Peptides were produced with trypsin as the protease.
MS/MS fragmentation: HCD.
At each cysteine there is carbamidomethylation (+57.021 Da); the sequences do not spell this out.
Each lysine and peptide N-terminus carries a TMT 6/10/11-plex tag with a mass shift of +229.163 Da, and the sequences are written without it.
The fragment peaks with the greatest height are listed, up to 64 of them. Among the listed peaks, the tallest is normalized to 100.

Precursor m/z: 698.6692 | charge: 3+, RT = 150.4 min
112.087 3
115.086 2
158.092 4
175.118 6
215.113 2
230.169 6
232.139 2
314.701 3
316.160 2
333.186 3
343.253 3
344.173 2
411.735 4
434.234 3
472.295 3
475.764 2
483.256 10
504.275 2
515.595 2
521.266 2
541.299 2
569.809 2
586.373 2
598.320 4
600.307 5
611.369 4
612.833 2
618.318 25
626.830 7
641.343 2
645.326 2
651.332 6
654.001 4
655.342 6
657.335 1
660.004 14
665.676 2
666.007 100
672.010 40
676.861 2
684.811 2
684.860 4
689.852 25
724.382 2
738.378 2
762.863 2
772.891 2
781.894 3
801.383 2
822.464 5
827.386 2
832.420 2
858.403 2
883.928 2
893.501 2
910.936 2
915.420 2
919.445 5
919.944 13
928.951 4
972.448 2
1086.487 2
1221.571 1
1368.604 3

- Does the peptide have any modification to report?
  Yes, specifically phosphorylation on S15.

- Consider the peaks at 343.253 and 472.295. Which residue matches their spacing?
  Spacing 129.042 -> glutamate (E), residue mass 129.043.

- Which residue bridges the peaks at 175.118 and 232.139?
  The residue matching the gap of 57.021 is glycine (G), residue mass 57.021.

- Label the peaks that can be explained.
  immonium R-NH3 at 112.087 | y1-NH3 at 158.092 | y1 at 175.118 | y2-NH3 at 215.113 | tag ion at 230.169 | y2 at 232.139 | b3++ at 314.701 | y3-NH3 at 316.160 | y3 at 333.186 | b1 at 343.253 | y7-H3PO4++ at 344.173 | b6-NH3++ at 411.735 | y4 at 434.234 | b2 at 472.295 | b8-NH3++ at 475.764 | b9-NH3++ at 504.275 | y5 at 521.266 | b10++ at 541.299 | b11++ at 569.809 | b12++ at 598.320 | y6-H2O at 600.307 | b3-NH3 at 611.369 | y6 at 618.318 | b13++ at 626.830 | b14++ at 655.342 | precursor-H3PO4+++ at 666.007 | y18-H3PO4++ at 684.811 | b15-H3PO4++ at 689.852 | b16-H3PO4++ at 738.378 | y19-H3PO4++ at 762.863 | b17-H3PO4++ at 781.894 | y9-H3PO4 at 801.383 | b6-NH3 at 822.464 | y20-H3PO4++ at 827.386 | b18-H3PO4++ at 832.420 | y10-H3PO4 at 858.403 | b7-NH3 at 893.501 | y11-H3PO4 at 915.420 | y12-H3PO4 at 972.448 | y14-H3PO4 at 1086.487

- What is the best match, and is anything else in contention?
  LERPGGAGGGGGGGS[Phospho]PSTTGR
Probability correct: 99%
Alternatives: none

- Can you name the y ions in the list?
  y1, y2, y3, y4, y5 and y6.

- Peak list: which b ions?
  b1, b2, b3, b10, b11, b12, b13 and b14.